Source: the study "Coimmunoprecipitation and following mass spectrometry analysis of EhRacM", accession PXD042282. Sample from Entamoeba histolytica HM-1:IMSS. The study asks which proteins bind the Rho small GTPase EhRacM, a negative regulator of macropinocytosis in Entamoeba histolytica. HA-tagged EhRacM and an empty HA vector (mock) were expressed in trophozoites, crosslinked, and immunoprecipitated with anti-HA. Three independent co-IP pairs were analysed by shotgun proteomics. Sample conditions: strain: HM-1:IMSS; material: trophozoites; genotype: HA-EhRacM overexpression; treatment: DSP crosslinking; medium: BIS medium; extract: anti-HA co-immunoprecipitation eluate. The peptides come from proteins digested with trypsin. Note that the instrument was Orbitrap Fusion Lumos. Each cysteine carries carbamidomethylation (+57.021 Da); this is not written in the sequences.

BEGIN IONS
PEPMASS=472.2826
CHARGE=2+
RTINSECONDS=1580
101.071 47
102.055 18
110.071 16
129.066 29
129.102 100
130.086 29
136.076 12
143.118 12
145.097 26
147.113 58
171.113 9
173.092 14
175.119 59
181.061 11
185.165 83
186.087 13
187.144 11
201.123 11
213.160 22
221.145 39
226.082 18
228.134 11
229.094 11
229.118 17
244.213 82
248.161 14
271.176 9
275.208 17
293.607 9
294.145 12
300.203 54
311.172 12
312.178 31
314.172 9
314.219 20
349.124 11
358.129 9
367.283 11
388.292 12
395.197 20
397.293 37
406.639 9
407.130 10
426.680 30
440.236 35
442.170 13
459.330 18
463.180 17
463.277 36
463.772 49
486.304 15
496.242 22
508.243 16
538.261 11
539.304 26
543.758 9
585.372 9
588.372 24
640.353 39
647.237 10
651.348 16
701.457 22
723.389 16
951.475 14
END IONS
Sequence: QNLEALKK
Confidence: 99%
PTMs: none
Elemental formula: C41H74N12O13
Error: +0.9 ppm
Intensity explained: 32%
Bonds covered: 6 of 7
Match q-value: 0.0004
Protein match: Dynamin-like protein (EHI_052740, C4M3R5)
Precursor neutral mass: 942.551 Da
Ion assignments: 101.071 -> a1; 102.055 -> Imm-E; 129.102 -> y1-H2O; 130.086 -> y1-NH3; 147.113 -> y1; 226.082 -> b2-NH3; 275.208 -> y2; 314.172 -> int LEA; 388.292 -> y3; 459.330 -> y4; 463.277 -> prec-H2O++; 463.772 -> prec-NH3++; 538.261 -> b5-H2O; 588.372 -> y5; 651.348 -> b6-H2O; 701.457 -> y6